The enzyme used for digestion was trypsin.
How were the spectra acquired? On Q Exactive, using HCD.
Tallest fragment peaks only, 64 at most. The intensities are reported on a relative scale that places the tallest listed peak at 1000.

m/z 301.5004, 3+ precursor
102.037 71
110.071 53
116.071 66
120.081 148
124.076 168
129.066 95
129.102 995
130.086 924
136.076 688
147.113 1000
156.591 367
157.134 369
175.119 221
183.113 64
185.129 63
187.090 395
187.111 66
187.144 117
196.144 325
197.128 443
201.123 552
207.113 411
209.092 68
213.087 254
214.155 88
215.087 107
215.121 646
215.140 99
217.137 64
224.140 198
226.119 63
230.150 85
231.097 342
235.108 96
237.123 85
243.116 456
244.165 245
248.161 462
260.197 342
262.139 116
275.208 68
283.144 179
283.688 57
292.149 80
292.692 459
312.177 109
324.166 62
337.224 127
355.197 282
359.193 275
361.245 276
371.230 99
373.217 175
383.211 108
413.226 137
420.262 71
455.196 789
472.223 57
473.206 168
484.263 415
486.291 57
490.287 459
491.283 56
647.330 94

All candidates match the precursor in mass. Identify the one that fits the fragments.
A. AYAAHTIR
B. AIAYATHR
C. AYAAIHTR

B

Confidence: secure
Peak annotations:
136.076	imm Y
484.263	y4
207.113	y3 2+
157.134	a2
156.591	y2 2+
175.119	y1
413.226	y3
312.177	y2
647.330	y5
185.129	b2
324.166	y5 2+
110.071	imm H